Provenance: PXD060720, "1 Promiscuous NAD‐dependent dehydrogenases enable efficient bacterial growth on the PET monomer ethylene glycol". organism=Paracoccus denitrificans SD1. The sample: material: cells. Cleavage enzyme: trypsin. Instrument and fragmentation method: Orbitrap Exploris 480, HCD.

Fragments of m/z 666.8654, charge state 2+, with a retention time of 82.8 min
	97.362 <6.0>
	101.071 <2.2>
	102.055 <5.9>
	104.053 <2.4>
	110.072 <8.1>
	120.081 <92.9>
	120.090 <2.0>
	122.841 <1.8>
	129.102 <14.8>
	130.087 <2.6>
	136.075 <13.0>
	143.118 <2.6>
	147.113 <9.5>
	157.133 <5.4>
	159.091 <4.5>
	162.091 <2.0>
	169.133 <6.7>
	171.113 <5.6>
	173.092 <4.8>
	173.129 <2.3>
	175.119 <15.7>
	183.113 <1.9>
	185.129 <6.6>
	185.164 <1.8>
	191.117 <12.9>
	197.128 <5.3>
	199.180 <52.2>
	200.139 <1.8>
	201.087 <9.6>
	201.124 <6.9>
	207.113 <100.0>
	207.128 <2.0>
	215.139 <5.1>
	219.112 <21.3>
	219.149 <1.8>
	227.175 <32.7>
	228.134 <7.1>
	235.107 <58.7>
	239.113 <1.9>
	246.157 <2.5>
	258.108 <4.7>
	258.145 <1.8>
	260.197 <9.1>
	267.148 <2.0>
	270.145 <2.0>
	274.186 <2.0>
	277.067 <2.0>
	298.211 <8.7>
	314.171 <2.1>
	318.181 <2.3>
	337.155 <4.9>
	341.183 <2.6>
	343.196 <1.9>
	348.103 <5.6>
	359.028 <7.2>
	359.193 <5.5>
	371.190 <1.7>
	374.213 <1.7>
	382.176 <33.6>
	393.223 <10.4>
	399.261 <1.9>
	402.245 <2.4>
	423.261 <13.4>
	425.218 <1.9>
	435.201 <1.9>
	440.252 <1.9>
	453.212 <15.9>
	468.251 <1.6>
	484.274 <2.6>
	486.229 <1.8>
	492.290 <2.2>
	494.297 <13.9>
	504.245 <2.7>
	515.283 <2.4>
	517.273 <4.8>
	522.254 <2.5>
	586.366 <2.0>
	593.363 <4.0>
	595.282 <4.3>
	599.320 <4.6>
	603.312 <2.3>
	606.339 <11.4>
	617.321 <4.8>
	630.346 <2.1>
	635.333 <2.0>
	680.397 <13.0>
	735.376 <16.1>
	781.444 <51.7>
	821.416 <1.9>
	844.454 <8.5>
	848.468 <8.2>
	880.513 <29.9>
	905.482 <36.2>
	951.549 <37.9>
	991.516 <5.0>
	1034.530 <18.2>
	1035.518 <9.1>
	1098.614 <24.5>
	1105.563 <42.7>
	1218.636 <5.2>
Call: SFFAVTSVAYLK
Assignment confidence: firm, 99%
Molecular formula: C65H97N13O17 | Error: +2.8 ppm | Intensity explained: 57% | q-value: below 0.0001 | From protein: Toluene tolerance family protein (Pden_2034, A1B3N2) | Location: 130-141 | Measured neutral mass: 1331.716 Da | Order taken from the database: S1-F2
Peak labels: imm(F) = 120.081 | y1-H2O = 129.102 | y1-NH3 = 130.087 | imm(Y) = 136.075 | int(AV-CO) = 143.118 | y1 = 147.113 | int(AV) = 171.113 | int(VT-CO) = 173.129 | int(VT-H2O) = 183.113 | int(FA-CO) = 191.117 | int(VT) = 201.124 | a2 = 207.113 | int(FA) = 219.112 | b2 = 235.107 | int(SVA) = 258.145 | y2 = 260.197 | int(FAV) = 318.181 | int(AVTS) = 359.193 | b3 = 382.176 | y3 = 423.261 | a4 = 425.218 | b4-H2O = 435.201 | b4 = 453.212 | y4 = 494.297 | y5 = 593.363 | y6 = 680.397 | y7 = 781.444 | b8-H2O = 821.416 | y8 = 880.513 | y9 = 951.549 | y10 = 1098.614
Further peaks fit a co-eluting peptide: ILAEGLENVFAR [z=2] - y1 = 175.119 | b2 = 227.175 | y2 = 246.157 | b3 = 298.211 | y3 = 393.223 | b5 = 484.274 | y4 = 492.290 | y5 = 606.339 | y6 = 735.376 | y8 = 905.482 | y9 = 1034.530 | y10 = 1105.563